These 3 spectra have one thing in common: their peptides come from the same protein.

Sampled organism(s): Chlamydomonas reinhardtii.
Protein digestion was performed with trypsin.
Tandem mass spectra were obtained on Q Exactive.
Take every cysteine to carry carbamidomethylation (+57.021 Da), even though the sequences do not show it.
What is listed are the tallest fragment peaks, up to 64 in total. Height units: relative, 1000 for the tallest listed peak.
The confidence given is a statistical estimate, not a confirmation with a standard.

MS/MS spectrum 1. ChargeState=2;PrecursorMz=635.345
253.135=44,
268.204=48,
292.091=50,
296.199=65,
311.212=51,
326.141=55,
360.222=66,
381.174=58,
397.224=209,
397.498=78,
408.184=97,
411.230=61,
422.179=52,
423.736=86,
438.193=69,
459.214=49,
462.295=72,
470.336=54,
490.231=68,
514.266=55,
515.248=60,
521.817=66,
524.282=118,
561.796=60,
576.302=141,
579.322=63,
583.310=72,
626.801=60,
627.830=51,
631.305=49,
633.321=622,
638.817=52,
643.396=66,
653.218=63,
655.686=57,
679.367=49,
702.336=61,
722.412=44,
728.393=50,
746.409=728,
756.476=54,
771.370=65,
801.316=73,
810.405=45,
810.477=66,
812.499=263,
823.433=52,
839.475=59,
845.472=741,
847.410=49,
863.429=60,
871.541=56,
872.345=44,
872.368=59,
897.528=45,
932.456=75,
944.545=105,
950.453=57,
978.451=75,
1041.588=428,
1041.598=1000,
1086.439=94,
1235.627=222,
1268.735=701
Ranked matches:
1. NNPVVLGESGVGK - 99%
Labelled peaks:
y11: 1041.598
y9: 845.472
y8: 746.409
y7: 633.321
y6: 576.302
b5: 524.282
y10: 944.545
b4-NH3: 408.184
y4: 360.222
PVV internal: 296.199
b10-NH3: 950.453
b3: 326.141
b8: 823.433
y8-H2O: 728.393

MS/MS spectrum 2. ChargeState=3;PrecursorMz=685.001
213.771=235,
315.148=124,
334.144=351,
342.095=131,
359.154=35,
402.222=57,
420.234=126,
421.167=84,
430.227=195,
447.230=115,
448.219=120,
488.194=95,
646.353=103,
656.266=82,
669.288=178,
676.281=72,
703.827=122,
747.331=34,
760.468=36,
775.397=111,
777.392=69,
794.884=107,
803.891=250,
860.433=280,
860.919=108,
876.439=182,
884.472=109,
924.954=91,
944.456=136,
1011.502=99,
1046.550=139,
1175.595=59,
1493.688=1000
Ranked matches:
1. FGEILSCAEGLTEDDLRK - 99%
Labelled peaks:
y13: 1493.688
b3: 334.144
y15++: 860.433
y14++: 803.891
y7: 876.439
y9: 1046.550
y17-H2O++: 944.456
y12++: 703.827
b4: 447.230
y6: 775.397
y14-H2O++: 794.884
y5: 646.353
y16++: 924.954
y10: 1175.595

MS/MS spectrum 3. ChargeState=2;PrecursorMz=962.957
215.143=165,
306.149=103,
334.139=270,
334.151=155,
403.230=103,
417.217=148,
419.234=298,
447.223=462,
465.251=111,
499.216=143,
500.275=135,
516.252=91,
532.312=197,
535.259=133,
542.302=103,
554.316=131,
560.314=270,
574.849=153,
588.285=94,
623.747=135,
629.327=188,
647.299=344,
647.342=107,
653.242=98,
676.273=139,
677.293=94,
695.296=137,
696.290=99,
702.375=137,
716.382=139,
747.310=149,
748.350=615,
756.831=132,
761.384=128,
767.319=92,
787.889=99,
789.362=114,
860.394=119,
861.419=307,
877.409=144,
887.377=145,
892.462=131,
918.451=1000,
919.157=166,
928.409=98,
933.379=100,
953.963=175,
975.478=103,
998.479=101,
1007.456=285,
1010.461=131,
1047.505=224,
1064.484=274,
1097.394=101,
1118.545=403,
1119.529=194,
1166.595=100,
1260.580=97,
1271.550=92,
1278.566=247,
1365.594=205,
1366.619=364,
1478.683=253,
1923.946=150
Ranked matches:
1. FGEILSCAEGLTEDDLR - 99%
Labelled peaks:
y8: 918.451
y6: 748.350
b4: 447.223
y10: 1118.545
y5: 647.299
y7: 861.419
b9: 1007.456
b10: 1064.484
b3: 334.139
b5: 560.314
y13: 1478.683
y11: 1278.566
y9: 1047.505
y12: 1365.594
a5: 532.312
b6-H2O: 629.327
parent-H2O++: 953.963
b8-H2O: 860.394
b7-H2O: 789.362
b6: 647.342
a3: 306.149
y3: 403.230
b5-H2O: 542.302
b12-H2O: 1260.580

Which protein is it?
Clp R domain-containing protein (CHLRE_11g467575v5, A0A2K3D7B7).

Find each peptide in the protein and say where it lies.
FGEILSCAEGLTEDDLR (132-148), FGEILSCAEGLTEDDLRK (132-149), NNPVVLGESGVGK (214-226).

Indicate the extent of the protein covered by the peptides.
3% (31 of 1085 residues).